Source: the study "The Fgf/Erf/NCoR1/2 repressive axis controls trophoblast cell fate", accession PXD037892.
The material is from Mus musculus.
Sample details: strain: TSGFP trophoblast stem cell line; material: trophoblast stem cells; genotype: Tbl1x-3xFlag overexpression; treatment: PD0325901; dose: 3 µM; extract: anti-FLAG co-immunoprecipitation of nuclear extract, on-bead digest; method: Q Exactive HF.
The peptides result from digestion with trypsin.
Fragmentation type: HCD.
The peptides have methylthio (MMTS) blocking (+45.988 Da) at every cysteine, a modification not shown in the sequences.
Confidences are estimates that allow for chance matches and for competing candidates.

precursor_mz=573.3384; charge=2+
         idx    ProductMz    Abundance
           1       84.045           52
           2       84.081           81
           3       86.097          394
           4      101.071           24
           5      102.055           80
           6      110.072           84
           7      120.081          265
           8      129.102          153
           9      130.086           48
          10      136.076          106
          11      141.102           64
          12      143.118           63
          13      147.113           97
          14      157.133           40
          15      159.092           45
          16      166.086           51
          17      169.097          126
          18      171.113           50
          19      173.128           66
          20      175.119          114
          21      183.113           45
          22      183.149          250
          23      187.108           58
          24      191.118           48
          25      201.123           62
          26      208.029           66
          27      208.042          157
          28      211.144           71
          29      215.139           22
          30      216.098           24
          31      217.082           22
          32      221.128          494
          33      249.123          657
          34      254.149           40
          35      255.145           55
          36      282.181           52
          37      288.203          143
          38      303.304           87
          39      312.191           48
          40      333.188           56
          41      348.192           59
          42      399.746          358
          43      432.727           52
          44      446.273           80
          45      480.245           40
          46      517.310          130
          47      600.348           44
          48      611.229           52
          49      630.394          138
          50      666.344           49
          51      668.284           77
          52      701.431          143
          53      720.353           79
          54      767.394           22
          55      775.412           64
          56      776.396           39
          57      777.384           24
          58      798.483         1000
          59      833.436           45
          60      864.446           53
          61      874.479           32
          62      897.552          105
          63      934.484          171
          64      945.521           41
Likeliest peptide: TFVPAIASAIR
Confidence in the match: near certain, 99%
Modifications: none
Molecular formula: C53H88N14O14
Theoretical neutral mass: 1144.6604 Da
Intensity explained: 59%
Backbone bonds with an ion: 8 of 10
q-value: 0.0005
From protein: SWI/SNF-related matrix-associated actin-dependent regulator of chromatin subfamily B member 1 (Smarcb1, Q9Z0H3)
Position in protein: 232-242
Organism: Mus musculus
Cleavage: one end was not made by the enzyme
Labelled peaks: y8 = 798.483; b2 = 249.123; a2 = 221.128; L/I immonium = 86.097; y8^2+ = 399.746; F immonium = 120.081; y2 = 288.203; y7 = 701.431; y6 = 630.394; y5 = 517.310; internal-PA = 169.097; y1 = 175.119; y9 = 897.552; y4 = 446.273; internal-PA-CO = 141.102; b3 = 348.192; internal-PAI = 282.181